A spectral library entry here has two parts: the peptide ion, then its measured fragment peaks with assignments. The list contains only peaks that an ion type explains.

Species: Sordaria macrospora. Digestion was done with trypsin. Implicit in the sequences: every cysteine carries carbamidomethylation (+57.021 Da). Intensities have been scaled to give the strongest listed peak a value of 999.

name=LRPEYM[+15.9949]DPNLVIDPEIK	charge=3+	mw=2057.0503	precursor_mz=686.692
(147.113 61) <y1>
(199.108 33) <int(PE-CO)>
(212.102 178) <int(PN)>
(213.086 30) <int(DP)>
(227.102 182) <int(PE)>
(253.165 202) <b2-NH3>
(260.197 195) <y2>
(270.192 169) <b2>
(321.176 34) <b5-H2O++>
(325.187 101) <int(PNL)>
(327.128 35) <int(DPN)>
(340.186 92) <int(PEI)>
(342.128 54) <int(DPE)>
(455.213 54) <int(IDPE)>
(461.209 36) <b7++>
(486.291 999) <y4>
(496.288 95) <b4>
(601.317 182) <y5>
(652.227 110) <int(PEYM[+15.9949]D)>
(659.346 128) <b5>
(714.402 553) <y6>
(806.385 208) <b6>
(813.470 467) <y7>
(857.414 326) <b7-CH4SO>
(903.402 46) <b7-H2O>
(921.411 624) <b7>
(926.552 175) <y8>
(1068.507 61) <b9-CH4SO>
(1132.506 600) <b9>
(1245.594 196) <b10>
$$$$
Estimated confidence: 99%

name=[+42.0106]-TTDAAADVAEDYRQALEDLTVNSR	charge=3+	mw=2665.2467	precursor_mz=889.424
(189.087 18) <int(TD-CO)>
(199.072 27) <int(TD-H2O)>
(217.082 178) <int(TD)>
(227.103 115) <b2-H2O>
(288.120 113) <int(TDA)>
(342.129 182) <b3-H2O>
(360.140 510) <b3>
(376.193 44) <y3>
(413.168 47) <b4-H2O>
(431.177 733) <b4>
(475.260 80) <y4>
(502.213 493) <b5>
(573.250 96) <b6>
(576.309 237) <y5>
(688.280 60) <b7>
(689.395 357) <y6>
(787.345 26) <b8>
(804.409 140) <y7>
(933.467 191) <y8>
(1046.551 51) <y9>
(1047.523 262) <y18++>
(1564.795 804) <y13>
(1679.815 84) <y14>
(1879.915 751) <y16>
(1978.977 676) <y17>
(2094.001 999) <y18>
$$$$
Estimated confidence: 99%

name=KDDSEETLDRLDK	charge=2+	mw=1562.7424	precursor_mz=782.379
(129.102 517) <y1-H2O>
(130.086 69) <y1-NH3>
(147.113 117) <y1>
(226.118 151) <b2-H2O>
(227.103 61) <b2-NH3>
(244.129 210) <b2>
(262.139 99) <y2>
(341.146 60) <b3-H2O>
(342.129 61) <b3-NH3>
(359.156 300) <b3>
(446.187 34) <b4>
(531.325 358) <y4>
(557.219 54) <b5-H2O>
(575.230 100) <b5>
(595.270 57) <b10++>
(603.304 68) <y10++>
(646.350 173) <y5>
(651.810 60) <b11++>
(660.817 228) <y11++>
(700.325 79) <b12-H2O++>
(700.812 93) <b12-NH3++>
(704.272 138) <b6>
(709.325 891) <b12++>
(718.331 999) <y12++>
(759.435 217) <y6>
(805.319 64) <b7>
(842.471 32) <y7-H2O>
(860.484 379) <y7>
(918.407 38) <b8>
(971.517 95) <y8-H2O>
(989.526 359) <y8>
(1033.435 255) <b9>
(1100.558 56) <y9-H2O>
(1118.575 219) <y9>
(1187.592 53) <y10-H2O>
(1189.526 51) <b10>
(1205.596 497) <y10>
(1302.608 96) <b11>
(1303.589 40) <y11-NH3>
(1320.627 479) <y11>
(1400.606 40) <b12-NH3>
(1417.640 278) <b12>
(1418.618 94) <y12-NH3>
(1435.646 719) <y12>
$$$$
Estimated confidence: 99%

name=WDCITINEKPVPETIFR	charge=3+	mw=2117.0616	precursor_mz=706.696
(169.133 37) <int(PV-CO)>
(175.119 21) <y1>
(187.145 25) <int(IT-CO)>
(197.129 14) <int(PV)>
(215.139 25) <int(IT)>
(244.093 42) <int(NE)>
(274.121 22) <a2>
(276.065 29) <int(DC)>
(302.112 47) <b2>
(372.187 11) <int(NEK)>
(375.169 37) <int(CIT)>
(458.226 12) <int(TINE)>
(462.143 66) <b3>
(536.317 57) <y4>
(762.415 465) <y6>
(772.421 26) <y13++>
(861.473 25) <y7>
(908.983 25) <y15++>
(957.984 12) <y16-NH3++>
(958.534 999) <y8>
(1015.413 17) <b8-NH3>
(1086.618 84) <y9>
(1215.670 20) <y10>
(1329.715 159) <y11>
$$$$
Estimated confidence: 99%